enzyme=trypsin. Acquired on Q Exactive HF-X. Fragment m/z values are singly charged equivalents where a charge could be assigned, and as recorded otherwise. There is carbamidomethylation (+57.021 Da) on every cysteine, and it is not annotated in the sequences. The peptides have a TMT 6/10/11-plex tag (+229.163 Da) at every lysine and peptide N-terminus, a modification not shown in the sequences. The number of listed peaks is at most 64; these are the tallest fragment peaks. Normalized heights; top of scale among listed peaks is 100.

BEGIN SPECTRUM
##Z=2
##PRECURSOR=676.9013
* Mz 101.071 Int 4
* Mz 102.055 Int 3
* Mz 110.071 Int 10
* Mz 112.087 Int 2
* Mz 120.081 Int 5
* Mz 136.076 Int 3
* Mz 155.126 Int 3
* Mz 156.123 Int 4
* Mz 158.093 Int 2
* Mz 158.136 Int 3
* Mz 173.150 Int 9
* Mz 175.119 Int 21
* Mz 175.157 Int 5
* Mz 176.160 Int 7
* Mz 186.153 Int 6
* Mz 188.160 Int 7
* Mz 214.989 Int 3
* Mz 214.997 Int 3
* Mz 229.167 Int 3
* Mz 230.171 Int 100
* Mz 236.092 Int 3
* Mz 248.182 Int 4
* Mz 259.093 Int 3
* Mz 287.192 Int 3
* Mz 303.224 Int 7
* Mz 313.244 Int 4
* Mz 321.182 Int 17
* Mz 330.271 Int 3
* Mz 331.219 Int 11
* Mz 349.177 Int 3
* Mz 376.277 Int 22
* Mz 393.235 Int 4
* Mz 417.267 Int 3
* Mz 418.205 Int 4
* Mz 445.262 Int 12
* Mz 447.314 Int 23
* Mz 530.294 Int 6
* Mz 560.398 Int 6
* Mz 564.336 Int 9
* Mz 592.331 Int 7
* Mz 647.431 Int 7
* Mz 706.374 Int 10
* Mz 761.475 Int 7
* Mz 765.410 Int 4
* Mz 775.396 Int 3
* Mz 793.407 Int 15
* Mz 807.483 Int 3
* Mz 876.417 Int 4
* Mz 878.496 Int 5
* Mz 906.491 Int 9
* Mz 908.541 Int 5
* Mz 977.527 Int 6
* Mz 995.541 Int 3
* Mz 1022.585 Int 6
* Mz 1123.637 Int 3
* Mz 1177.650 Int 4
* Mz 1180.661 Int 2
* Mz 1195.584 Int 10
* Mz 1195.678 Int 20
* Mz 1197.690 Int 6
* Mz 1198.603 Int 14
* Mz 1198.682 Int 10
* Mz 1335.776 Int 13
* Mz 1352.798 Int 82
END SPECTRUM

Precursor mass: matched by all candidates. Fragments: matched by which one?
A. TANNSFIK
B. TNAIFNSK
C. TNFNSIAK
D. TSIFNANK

Option C. Number of matched b and y ions: 4 for A, 6 for B, 14 for C and 4 for D.

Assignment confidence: 99%
Marked peaks: 120.081 imm. F | 230.171 intact tag | 303.224 a1 | 331.219 b1 | 376.277 y1 | 417.267 a2 | 445.262 b2 | 447.314 y2 | 560.398 y3 | 564.336 a3 | 592.331 b3 | 647.431 y4 | 706.374 b4 | 761.475 y5 | 765.410 a5 | 775.396 b5-H2O | 793.407 b5 | 878.496 a6 | 906.491 b6 | 908.541 y6 | 977.527 b7 | 1022.585 y7 | 1352.798 precursor